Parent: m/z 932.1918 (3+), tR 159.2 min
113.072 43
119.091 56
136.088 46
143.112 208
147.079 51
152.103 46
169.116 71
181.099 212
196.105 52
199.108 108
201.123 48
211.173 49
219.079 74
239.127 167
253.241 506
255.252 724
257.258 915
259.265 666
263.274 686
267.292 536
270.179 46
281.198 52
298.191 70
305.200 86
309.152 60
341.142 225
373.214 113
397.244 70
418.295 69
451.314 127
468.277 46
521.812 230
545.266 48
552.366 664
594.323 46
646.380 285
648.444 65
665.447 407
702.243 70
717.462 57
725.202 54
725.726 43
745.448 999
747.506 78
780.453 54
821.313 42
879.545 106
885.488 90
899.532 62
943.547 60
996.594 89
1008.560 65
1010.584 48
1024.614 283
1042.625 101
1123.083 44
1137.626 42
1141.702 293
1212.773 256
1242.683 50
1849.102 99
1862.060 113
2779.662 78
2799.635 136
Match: [TMTpro]-QNVVPTVVAVGSDVDMDVLTK[TMTpro] - confident
Chemical formula: C110[13C]14H210N26[15N]4O39S | Monoisotopic mass: 2793.5443 Da | Matched intensity: 28% | Order not shown by the fragments: Q1-V3, P5-T6, V8-D15, D17-V18
Fragment ions: 270.179 (VVA internal); 397.244 (VVPT internal); 451.314 (y1); 468.277 (PTVVA internal); 552.366 (y2); 646.380 (b3); 665.447 (y3); 745.448 (b4); 879.545 (y5); 943.547 (b6); 1010.584 (y6); 1024.614 (b7-18); 1042.625 (b7)

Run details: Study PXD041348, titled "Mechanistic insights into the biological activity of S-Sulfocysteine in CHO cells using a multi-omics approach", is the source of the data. Sampled organism(s): Cricetulus griseus. The protease here was trypsin. Recorded on timsTOF Pro.